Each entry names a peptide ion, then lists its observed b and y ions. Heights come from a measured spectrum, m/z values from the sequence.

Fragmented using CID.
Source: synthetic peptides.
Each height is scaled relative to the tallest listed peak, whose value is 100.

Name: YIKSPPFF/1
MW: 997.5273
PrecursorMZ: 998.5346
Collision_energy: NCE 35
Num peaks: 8
313.155 2 y2+
410.207 9 y3+
492.282 3 b4+
507.260 100 y4+
589.334 2 b5+
594.292 23 y5+
722.387 15 y6+
833.456 8 b7+

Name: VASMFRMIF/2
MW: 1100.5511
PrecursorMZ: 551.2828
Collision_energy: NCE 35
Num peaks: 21
166.086 12 y1+
171.113 6 b2+
258.145 4 b3+
279.170 5 y2+
346.681 1 b6++
389.185 3 b4+
410.211 4 y3+
412.201 9 b7++
422.714 1 y6++
466.230 16 y7++
468.743 100 b8++
501.749 5 y8++
536.254 10 b5+
566.312 9 y4+
692.355 8 b6+
713.380 25 y5+
823.395 26 b7+
844.421 11 y6+
931.453 50 y7+
936.479 75 b8+
1002.490 3 y8+

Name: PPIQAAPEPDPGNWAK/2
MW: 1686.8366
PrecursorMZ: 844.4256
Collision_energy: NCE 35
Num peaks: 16
308.197 1 b3+
404.229 2 y3+
436.255 3 b4+
507.293 3 b5+
578.330 10 b6+
672.346 93 y6+
787.373 1 y7+
795.899 1 y15++
804.425 10 b8+
884.426 7 y8+
1016.505 100 b10+
1110.521 13 y10+
1181.559 3 y11+
1252.596 2 y12+
1284.622 3 b13+
1541.738 1 b15+

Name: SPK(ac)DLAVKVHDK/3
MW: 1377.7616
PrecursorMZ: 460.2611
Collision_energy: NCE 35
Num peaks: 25
147.113 11 y1+
185.092 11 b2+
249.637 2 y4++
262.140 11 y2+
313.685 8 y5++
355.198 12 b3+
363.219 14 y6++
399.199 33 y3+
441.258 3 b8++
455.279 11 y8++
470.225 32 b4+
490.792 2 b9++
498.267 26 y4+
512.793 29 y9++
559.322 18 b10++
583.309 12 b5+
597.846 100 y10++
616.835 91 b11++
626.362 77 y5+
646.372 35 y11++
654.346 15 b6+
725.430 9 y6+
753.414 12 b7+
796.468 3 y7+
980.578 3 b9+

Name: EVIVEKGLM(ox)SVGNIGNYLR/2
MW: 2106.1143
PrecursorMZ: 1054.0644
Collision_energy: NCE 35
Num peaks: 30
342.202 13 b3+
441.271 13 b4+
451.266 13 y3+
565.309 13 y4+
570.313 20 b5+
622.331 67 y5+
698.408 13 b6+
735.415 20 y6+
743.403 7 b14++
755.430 13 b7+
769.411 53 y14++
833.933 13 y15++
849.458 27 y7+
868.514 27 b8+
906.479 100 y8+
910.467 7 b17++
989.543 27 y18++
1005.548 47 y9+
1015.549 27 b9+
1092.580 67 y10+
1102.581 7 b10+
1201.650 13 b11+
1239.615 27 y11+
1258.671 7 b12+
1352.699 13 y12+
1372.714 7 b13+
1409.721 100 y13+
1485.798 13 b14+
1537.816 13 y14+
1666.858 13 y15+

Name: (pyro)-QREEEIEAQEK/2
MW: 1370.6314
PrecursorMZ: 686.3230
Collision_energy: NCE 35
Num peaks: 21
268.140 6 b2+
276.155 10 y2+
384.680 2 b6++
397.183 4 b3+
404.214 5 y3+
449.201 3 b7++
475.251 43 y4+
484.720 4 b8++
526.226 15 b4+
604.294 22 y5+
613.270 9 b10++
655.268 38 b5+
717.378 15 y6+
768.352 44 b6+
846.420 12 y7+
897.395 100 b7+
968.432 43 b8+
975.463 5 y8+
1096.491 55 b9+
1104.505 6 y9+
1225.533 44 b10+

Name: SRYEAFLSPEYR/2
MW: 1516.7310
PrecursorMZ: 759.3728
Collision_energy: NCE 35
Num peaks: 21
244.140 2 b2+
338.182 72 y2+
407.204 2 b3+
467.225 2 y3+
477.738 2 b8++
536.246 21 b4+
564.278 14 y4+
607.283 5 b5+
651.310 20 y5+
715.857 2 y11++
754.352 2 b6+
764.394 5 y6+
867.436 13 b7+
911.462 17 y7+
954.468 20 b8+
982.499 35 y8+
1051.521 2 b9+
1111.542 8 y9+
1180.563 100 b10+
1274.605 21 y10+
1343.627 12 b11+

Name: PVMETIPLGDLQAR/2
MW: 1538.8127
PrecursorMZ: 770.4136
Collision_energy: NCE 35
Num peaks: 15
328.169 1 b3+
457.212 10 b4+
487.299 3 y4+
558.259 7 b5+
602.326 2 y5+
659.347 5 y6+
671.343 29 b6+
672.353 9 y12++
869.484 100 y8+
881.480 1 b8+
982.568 7 y9+
1053.529 1 b10+
1083.616 8 y10+
1212.658 4 y11+
1343.699 4 y12+

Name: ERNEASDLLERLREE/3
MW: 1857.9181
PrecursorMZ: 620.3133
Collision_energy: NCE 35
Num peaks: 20
286.151 1 b2+
351.698 8 y5++
400.194 1 b3+
416.220 1 y6++
433.204 2 y3+
472.762 2 y7++
529.237 100 b4+
546.288 4 y4+
586.817 2 y9++
600.274 3 b5+
630.333 3 y10++
657.326 3 b11++
665.852 16 y11++
713.868 1 b12++
730.373 5 y12++
787.394 14 y13++
802.333 33 b7+
915.417 3 b8+
1028.501 1 b9+
1157.543 2 b10+

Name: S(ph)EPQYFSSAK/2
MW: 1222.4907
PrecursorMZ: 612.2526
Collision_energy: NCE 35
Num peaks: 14
218.150 1 y2+
297.048 7 b2+
305.182 6 y3+
392.214 19 y4+
464.232 100 y8++
522.160 4 b4+
528.753 43 y9++
539.282 14 y5+
685.223 6 b5+
702.346 10 y6+
830.404 5 y7+
832.291 6 b6+
927.457 33 y8+
1077.392 1 b9+

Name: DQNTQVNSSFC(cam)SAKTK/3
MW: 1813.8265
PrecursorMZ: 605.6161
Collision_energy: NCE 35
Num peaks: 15
244.093 11 b2+
358.136 2 b3+
459.183 4 b4+
508.247 2 y9++
534.325 3 y5+
565.269 10 y10++
587.242 8 b5+
614.803 10 y11++
678.832 17 y12++
686.310 1 b6+
729.356 26 y13++
786.378 100 y14++
800.353 1 b7+
841.424 1 y7+
974.417 2 b9+